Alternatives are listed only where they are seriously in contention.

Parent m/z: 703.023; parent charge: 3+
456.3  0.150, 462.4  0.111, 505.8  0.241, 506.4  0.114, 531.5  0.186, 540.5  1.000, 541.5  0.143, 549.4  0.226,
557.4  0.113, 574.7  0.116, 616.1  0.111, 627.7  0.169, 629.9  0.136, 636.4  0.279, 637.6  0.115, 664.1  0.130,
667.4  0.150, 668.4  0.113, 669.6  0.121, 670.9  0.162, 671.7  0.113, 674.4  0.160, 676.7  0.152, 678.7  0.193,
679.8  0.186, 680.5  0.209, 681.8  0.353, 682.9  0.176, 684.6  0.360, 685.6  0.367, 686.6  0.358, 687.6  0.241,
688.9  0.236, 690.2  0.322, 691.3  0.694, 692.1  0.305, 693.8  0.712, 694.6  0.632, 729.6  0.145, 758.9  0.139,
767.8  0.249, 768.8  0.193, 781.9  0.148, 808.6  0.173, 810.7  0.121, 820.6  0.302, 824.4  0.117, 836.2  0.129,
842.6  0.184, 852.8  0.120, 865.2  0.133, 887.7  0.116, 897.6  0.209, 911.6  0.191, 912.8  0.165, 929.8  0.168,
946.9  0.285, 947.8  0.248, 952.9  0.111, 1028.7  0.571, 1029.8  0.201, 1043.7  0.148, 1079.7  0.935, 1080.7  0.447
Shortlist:
#1 GTDKDVLISVPSSTASSTDAR [probable, 90%]
Share of listed intensity explained: 32%; Bonds covered: 8 of 20
Interpreted peaks: {"y4": 462.4, "y5": 549.4, "y6": 636.4, "y8": 808.6, "y11": 1079.7, "y11++": 540.5, "y14++": 690.2, "b7": 729.6, "b8": 842.6, "b9": 929.8, "b10": 1028.7, "b9-H2O": 911.6, "y6 isotope": 637.6, "b10 isotope": 1029.8, "y11 isotope": 1080.7}

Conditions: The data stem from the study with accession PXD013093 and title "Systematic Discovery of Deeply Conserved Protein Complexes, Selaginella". The biological material was derived from Selaginella moellendorffii. Experimental condition: run type: fraction series; material: green tissue; extract: native protein extract, size exclusion chromatography; fraction: SEC fraction 05. Protein digestion was performed with trypsin. Analysis was carried out on Orbitrap Fusion Lumos. Fragments were measured at unit resolution, so match them within 0.5 m/z.